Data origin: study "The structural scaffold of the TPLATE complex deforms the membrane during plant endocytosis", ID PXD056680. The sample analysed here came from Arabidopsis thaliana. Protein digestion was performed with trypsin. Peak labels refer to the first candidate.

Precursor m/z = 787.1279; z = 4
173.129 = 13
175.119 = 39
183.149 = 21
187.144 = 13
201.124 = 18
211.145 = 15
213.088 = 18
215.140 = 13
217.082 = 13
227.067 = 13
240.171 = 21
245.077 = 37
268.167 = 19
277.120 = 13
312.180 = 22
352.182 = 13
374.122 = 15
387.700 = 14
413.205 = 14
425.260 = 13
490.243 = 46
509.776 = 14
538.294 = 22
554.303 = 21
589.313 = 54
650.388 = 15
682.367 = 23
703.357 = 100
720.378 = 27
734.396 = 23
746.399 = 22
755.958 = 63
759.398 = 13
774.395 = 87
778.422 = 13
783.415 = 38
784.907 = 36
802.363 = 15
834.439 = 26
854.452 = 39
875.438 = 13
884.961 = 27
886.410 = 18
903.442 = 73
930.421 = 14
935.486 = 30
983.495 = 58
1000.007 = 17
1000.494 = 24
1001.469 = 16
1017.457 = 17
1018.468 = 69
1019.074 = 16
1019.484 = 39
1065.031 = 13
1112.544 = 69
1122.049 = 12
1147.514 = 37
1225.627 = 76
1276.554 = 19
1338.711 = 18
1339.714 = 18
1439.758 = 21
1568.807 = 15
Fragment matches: 175.119 y1 +R, 312.180 y2 +H, 425.260 y3 +I, 554.303 y4 +E, 682.367 y5 +Q, 783.415 y6 +T, 854.452 y7 +A, 983.495 y8 +E, 1112.544 y9 +E, 1225.627 y10 +L, 1338.711 y11 +I, 1439.758 y12 +T, 720.378 y12 2+, 1568.807 y13 +E, 784.907 y13 2+, 834.439 y14 2+ +V, 884.961 y15 2+ +T, 935.486 y16 2+ +T, 1000.007 y17 2+ +E, 1122.049 y19 2+ +DE, 490.243 b3 +RFE[Carbamidomethyl], 589.313 b4 +V, 703.357 b5 +N, 352.182 b5 2+, 774.395 b6 +A, 387.700 b6 2+, 903.442 b7 +E, 1018.468 b8 +D, 1147.514 b9 +E, 1276.554 b10 +E, 886.410 b7-NH3, 746.399 a6, 875.438 a7, 173.129 int. TV-CO, 187.144 int. TI-CO, 201.124 int. TV, 215.140 int. TI, 217.082 int. ED-CO, 227.067 int. ED-H2O, 245.077 int. ED, 374.122 int. EDE, 1339.714 y11 isotope
Likeliest peptide: RFE[Carbamidomethyl]VNAEDEETTVETILEEATQEIHR
How sure: about even
Alternative assignments: [Carbamidomethyl]-RFEVNAEDEETTVETILEEATQEIHR (less likely)
Precursor neutral mass: 3144.482 Da